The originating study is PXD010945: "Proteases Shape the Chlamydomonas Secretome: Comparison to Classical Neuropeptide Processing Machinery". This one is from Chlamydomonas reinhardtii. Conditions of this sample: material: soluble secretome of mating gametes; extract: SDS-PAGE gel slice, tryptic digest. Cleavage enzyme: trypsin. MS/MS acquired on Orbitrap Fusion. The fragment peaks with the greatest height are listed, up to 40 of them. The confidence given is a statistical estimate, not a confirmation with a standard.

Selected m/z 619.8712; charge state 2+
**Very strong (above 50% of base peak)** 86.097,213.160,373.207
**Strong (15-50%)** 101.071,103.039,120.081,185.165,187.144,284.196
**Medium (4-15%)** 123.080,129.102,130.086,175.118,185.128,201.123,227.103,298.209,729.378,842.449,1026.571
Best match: VIAIIAEGVPEK 90%
Modifications: none
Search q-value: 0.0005
Source protein: ATP citrate synthase (CHLRE_02g088600v5, A0A2K3E135)
Measured neutral mass: 1237.728 Da
Order not fixed by the main ion series: V1-I2, A6-V9, P10-K12
Annotated peaks: 86.097: immonium L/I; 129.102: y1-H2O; 130.086: y1-NH3; 185.128: int IA; 185.165: a2; 213.160: b2; 227.103: int PE; 284.196: b3; 298.209: int IAI; 373.207: y3; 729.378: y7; 842.449: y8; 1026.571: y10